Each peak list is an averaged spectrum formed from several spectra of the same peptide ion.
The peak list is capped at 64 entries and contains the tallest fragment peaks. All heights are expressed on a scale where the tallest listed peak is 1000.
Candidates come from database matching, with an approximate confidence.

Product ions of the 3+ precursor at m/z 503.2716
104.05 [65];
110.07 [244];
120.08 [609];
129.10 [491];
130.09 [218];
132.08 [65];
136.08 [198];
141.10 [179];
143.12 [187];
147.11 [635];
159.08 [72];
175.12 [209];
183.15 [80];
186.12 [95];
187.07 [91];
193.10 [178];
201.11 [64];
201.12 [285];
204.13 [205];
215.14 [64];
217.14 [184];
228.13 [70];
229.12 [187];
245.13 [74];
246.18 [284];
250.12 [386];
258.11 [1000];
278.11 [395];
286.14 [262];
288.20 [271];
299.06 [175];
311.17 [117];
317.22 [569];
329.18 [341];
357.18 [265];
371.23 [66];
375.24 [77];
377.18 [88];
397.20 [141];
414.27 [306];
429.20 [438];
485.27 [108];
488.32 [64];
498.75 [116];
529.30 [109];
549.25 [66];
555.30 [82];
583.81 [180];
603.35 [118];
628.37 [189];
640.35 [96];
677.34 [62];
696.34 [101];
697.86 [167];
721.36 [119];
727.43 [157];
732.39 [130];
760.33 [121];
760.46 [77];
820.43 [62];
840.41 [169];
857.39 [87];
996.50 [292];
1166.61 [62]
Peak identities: y1 (147.11); y1-18 (129.10); y9 (996.50); a2 (201.12); int N(deam)LG (286.14); y1-17 (130.09); y2 (204.13); Y immonium (136.08); b2 (229.12); y11^2 (583.81); y7 (840.41); y13^2 (697.86); y9^2 (498.75); y12^2 (640.35); y2-18 (186.12); y10^2 (555.30); int GIG (228.13); y5 (549.25); y6 (677.34); y11 (1166.61)
Top hit: IN(deam)LGIGVYKDETGK, probability 0.99
Formula: C67H110N16O23
Calculated mass: 1506.7930 Da
Intensity explained: 31%
Bonds covered: 10 of 13
Source protein: Aspartate aminotransferase (aspC, P00509)
Taxon: Escherichia coli
Order taken from the database: G6-V7, D10-T12

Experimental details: The sample analysed here came from Escherichia coli. Fragmentation method: HCD.